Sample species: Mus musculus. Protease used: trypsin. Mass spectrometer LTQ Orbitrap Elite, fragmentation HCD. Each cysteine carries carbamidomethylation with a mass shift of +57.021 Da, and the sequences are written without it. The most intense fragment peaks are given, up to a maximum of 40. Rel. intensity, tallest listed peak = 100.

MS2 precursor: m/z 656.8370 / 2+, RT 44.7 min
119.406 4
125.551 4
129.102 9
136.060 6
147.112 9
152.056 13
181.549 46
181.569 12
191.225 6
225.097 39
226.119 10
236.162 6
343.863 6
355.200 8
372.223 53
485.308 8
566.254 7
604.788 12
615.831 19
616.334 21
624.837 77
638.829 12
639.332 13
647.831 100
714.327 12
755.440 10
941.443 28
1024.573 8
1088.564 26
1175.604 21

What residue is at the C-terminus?
Lysine, K.

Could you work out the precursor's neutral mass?
It comes to 1311.659 Da, via (m/z − 1.00728) × 2.

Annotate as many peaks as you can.
129.102 is y1-H2O, 147.112 is y1, 225.097 is b2, 226.119 is internal PQ, 355.200 is y3-NH3, 372.223 is y3, 485.308 is y4, 624.837 is precursor-CH4SO(2+), 647.831 is precursor-H2O(2+), 714.327 is b7, 755.440 is y7, 941.443 is b9, 1024.573 is y10-CH4SO, 1088.564 is y10, 1175.604 is y11

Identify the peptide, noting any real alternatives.
HSSM(+15.99)VGVNLPQK
Certainty: near certain, 99%
Alternative assignments: none close